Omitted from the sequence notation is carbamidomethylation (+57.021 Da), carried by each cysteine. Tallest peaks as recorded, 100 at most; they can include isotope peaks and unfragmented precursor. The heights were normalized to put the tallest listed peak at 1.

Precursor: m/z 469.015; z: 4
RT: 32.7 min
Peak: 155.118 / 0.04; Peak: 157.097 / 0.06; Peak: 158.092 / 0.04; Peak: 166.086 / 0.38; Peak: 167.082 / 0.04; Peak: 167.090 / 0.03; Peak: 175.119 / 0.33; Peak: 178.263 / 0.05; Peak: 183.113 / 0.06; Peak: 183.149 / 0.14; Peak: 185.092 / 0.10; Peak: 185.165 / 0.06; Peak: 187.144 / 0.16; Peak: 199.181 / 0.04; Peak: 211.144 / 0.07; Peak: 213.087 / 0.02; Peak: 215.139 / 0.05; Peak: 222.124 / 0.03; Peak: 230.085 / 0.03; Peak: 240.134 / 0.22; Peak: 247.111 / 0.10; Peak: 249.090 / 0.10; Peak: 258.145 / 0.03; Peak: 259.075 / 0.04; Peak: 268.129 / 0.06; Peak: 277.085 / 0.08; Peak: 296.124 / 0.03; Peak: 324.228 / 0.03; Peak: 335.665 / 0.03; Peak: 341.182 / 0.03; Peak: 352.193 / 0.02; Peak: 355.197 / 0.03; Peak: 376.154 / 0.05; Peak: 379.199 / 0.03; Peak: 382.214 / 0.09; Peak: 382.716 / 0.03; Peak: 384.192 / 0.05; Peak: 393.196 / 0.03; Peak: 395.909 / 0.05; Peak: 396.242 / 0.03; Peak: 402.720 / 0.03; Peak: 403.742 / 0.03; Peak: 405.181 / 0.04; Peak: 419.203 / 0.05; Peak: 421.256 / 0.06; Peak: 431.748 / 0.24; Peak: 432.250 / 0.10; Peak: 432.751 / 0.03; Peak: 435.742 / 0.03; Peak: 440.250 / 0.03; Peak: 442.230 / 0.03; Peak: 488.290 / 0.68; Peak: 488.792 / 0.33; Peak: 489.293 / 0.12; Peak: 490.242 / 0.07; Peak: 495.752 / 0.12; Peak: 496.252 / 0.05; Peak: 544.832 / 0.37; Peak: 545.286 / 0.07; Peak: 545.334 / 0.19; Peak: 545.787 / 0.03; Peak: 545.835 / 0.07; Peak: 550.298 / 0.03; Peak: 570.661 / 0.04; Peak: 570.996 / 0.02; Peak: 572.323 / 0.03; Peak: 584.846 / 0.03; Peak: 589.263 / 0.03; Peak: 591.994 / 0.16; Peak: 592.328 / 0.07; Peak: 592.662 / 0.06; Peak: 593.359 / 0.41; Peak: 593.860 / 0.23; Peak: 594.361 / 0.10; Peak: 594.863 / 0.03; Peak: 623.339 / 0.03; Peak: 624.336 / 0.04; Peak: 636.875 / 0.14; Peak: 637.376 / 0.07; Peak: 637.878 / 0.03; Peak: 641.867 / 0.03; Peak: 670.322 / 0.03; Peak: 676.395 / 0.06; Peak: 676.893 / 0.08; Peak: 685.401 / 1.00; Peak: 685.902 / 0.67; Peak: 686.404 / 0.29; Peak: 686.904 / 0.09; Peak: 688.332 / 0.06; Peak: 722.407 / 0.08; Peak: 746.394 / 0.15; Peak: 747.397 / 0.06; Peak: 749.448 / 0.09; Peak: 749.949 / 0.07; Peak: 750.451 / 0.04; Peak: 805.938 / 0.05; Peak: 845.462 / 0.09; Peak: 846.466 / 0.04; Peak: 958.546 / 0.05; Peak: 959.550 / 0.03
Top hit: VM(ox)EKPSPLLVGREFVR (0.99)
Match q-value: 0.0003
Order not shown by the fragments: G11-R12, F14-V15
Assignments: 175.119 is y1, 421.256 is y3, 550.298 is y4, 382.214 is y6(2+), 431.748 is y7(2+), 488.290 is y8(2+), 544.832 is y9(2+), 593.359 is y10(2+), 395.909 is y10(3+), 636.875 is y11(2+), 685.401 is y12(2+), 749.448 is y13(2+), 591.994 is y15(3+), 247.111 is b2, 376.154 is b3, 688.332 is b6, 393.196 is b7(2+), 158.092 is y1-NH3, 746.394 is y6-NH3, 845.462 is y7-NH3, 958.546 is y8-NH3, 584.846 is y10-NH3(2+), 676.395 is y12-H2O(2+), 676.893 is y12-NH3(2+), 183.113 is b2-CH4SO, 440.250 is b4-CH4SO, 624.336 is b6-CH4SO, 670.322 is b6-H2O, 335.665 is b6-H2O(2+), 384.192 is b7-H2O(2+), 157.097 is internal VG, 167.082 is internal PS-H2O, 183.149 is internal PL-CO, 185.092 is internal PS, 211.144 is internal PL, 240.134 is internal EK-H2O, 249.090 is internal M(ox)E-CO, 258.145 is internal EK, 259.075 is internal M(ox)E-H2O, 277.085 is internal M(ox)E, 324.228 is internal PLL, 355.197 is internal EKP, 405.181 is internal M(ox)EK, 442.230 is internal EKPS, 490.242 is internal GREF, 382.716 is y6(2+) isotope, 396.242 is y10(3+) isotope, 432.250 is y7(2+) isotope, 432.751 is y7(2+) 2nd isotope, 488.792 is y8(2+) isotope, 489.293 is y8(2+) 2nd isotope, 545.334 is y9(2+) isotope, 545.835 is y9(2+) 2nd isotope, 592.328 is y15(3+) isotope, 592.662 is y15(3+) 2nd isotope, 593.860 is y10(2+) isotope, 594.361 is y10(2+) 2nd isotope, 594.863 is y10(2+) 3rd isotope, 637.376 is y11(2+) isotope, 637.878 is y11(2+) 2nd isotope, 685.902 is y12(2+) isotope, 686.404 is y12(2+) 2nd isotope, 686.904 is y12(2+) 3rd isotope, 747.397 is y6-NH3 isotope, 749.949 is y13(2+) isotope, 750.451 is y13(2+) 2nd isotope, 846.466 is y7-NH3 isotope, 959.550 is y8-NH3 isotope

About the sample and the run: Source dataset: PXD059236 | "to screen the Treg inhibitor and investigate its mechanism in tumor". The sample was taken from Homo sapiens. Recorded for this sample: strain: HEK293T expressing RUNX1-Clu-Myc; genotype: overexpression of RUNX1-Clu-Myc; treatment: MG132 then Lanatoside C; dose: MG132 5 µM; time: MG132 1 h, then Lanatoside C 6 h. Peptides were produced with trypsin as the protease. Instrument: Orbitrap Fusion Lumos (fragmentation by HCD).